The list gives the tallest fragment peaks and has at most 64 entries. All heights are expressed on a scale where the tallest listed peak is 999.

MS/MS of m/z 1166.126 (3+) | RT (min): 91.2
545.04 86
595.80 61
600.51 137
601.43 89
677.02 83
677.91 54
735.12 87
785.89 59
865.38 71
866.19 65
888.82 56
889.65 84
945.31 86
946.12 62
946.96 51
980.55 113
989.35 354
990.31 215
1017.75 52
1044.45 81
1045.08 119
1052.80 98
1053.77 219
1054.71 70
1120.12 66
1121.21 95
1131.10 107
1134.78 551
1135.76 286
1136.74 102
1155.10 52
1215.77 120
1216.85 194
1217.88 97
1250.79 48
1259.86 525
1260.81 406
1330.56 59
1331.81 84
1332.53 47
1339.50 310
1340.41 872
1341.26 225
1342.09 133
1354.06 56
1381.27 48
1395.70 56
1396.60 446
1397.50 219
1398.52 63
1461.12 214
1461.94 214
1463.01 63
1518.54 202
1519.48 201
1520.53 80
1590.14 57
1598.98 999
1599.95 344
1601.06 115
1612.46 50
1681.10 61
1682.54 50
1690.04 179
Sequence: C(pam)QC(cam)DELC(cam)SYYQSC(cam)C(cam)TDYTAEC(cam)KPQVTR
Probability correct: 0.35
Marked peaks:
1339.50  y21(2+)
600.51  y5
1215.77  y19(2+)
1052.80  y17(2+)
945.31  y15(2+)
545.04  y9(2+)
677.02  y11(2+)
865.38  y14(2+)
1395.70  y22(2+)
1017.75  y8

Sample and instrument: The sample was sourced from Homo sapiens. 100 µg protein extract separated on 10% SDS-PAGE; each lane cut into 22 bands, in-gel trypsin digestion; label-free LC-MS/MS on LTQ or LTQ Orbitrap Velos. The sample: material: carotid atherosclerotic plaque tissue; clinical group: carotid atherosclerosis; method: SDS-PAGE in-gel tryptic digest, label-free LC-MS/MS; fraction: gel band 9. Cleaved with trypsin. Spectra were acquired by CID fragmentation. The fragment scans are low resolution (about ±0.5 m/z).